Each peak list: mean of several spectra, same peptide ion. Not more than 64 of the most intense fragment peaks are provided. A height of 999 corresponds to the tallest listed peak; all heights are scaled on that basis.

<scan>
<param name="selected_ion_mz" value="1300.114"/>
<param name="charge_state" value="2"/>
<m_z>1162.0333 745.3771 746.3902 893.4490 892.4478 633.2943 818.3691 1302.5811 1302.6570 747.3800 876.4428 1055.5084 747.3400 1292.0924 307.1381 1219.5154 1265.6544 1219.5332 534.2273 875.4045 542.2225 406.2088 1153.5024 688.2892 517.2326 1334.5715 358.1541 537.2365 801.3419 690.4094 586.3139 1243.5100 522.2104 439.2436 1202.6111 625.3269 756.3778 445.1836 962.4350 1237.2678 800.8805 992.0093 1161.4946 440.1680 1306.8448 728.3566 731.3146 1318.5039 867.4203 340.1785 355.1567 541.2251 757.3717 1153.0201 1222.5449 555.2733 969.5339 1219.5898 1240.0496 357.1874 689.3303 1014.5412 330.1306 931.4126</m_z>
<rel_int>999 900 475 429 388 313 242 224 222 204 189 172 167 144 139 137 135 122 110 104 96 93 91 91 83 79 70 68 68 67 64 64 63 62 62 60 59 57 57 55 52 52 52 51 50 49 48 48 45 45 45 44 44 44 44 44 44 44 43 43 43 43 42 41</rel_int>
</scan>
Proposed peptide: YLPC[+57.0215]VNAGSEQDPIYFPIEVC[+57.0215]K, near certain, 99%
Molecular formula: C117H175N27O36S2
Calculated mass: 2598.2134 Da
Matched intensity: 65%
Backbone bonds with an ion: 14 of 21
Fragment ions: 307.1381 y2, 340.1785 int(PIE), 406.2088 y3, 439.2436 int(PIEV), 445.1836 int(C[+57.0215]VNA), 517.2326 y4-18, 534.2273 b4, 633.2943 b5, 728.3566 y6-17, 745.3771 y6, 746.3902 y6 13C, 747.3400 b6, 801.3419 b7-17, 818.3691 b7, 875.4045 b8, 892.4478 y7, 893.4490 y7 13C, 962.4350 b9, 1055.5084 y8, 1153.0201 y20-18^2, 1153.5024 y20-17^2, 1162.0333 y20^2, 1219.5332 b11, 1265.6544 y10, 1334.5715 b12

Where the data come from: Sample from Zea mays. Fragmentation used: CID.